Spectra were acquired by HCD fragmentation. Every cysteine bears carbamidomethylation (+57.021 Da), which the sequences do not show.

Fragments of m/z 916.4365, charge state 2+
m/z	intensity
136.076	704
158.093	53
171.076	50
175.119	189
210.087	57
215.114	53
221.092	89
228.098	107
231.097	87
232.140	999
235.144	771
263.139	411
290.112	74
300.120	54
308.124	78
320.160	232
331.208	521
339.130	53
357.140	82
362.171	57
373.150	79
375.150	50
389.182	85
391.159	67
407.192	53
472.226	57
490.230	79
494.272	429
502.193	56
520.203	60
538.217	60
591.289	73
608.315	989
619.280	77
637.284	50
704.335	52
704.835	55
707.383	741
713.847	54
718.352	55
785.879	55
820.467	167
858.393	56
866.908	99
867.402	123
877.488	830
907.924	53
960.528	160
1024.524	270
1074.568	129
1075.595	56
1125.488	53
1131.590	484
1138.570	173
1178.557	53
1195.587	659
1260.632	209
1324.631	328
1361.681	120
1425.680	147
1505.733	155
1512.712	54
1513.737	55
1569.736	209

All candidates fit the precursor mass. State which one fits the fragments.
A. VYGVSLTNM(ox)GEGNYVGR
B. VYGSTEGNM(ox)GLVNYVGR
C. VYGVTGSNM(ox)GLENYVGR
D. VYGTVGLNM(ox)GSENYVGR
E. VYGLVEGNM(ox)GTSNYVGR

Option B.

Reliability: 0.99
Labelled peaks:
- y2, 232.14
- y5, 608.32
- y8, 877.49
- a2, 235.14
- y6, 707.38
- immonium Y, 136.08
- y11, 1195.59
- y3, 331.21
- y11-CH4SO, 1131.59
- y4, 494.27
- b2, 263.14
- y12, 1324.63
- y9, 1024.52
- b3, 320.16
- y12-CH4SO, 1260.63
- y15, 1569.74
- y1, 175.12
- y10, 1138.57
- y7, 820.47
- y9-CH4SO, 960.53
- y15-CH4SO, 1505.73
- y13, 1425.68
- y10-CH4SO, 1074.57
- y16++ isotope, 867.40
- y13-CH4SO, 1361.68
- y16++, 866.91
- int. YG, 221.09
- int. TE, 231.10
- b4-H2O, 389.18
- b5-H2O, 490.23
- int. YGS, 308.12
- int. YGS-H2O, 290.11
- y5-NH3, 591.29
- y16-NH3++, 858.39
- y13-NH3++, 704.84
- y14, 1512.71
- b4, 407.19
- b11, 1125.49
- y11-NH3, 1178.56
- precursor-NH3++, 907.92
- y1-NH3, 158.09
- y2-NH3, 215.11
- y13-H2O++, 704.34
- int. GSTE, 375.15
- b6, 637.28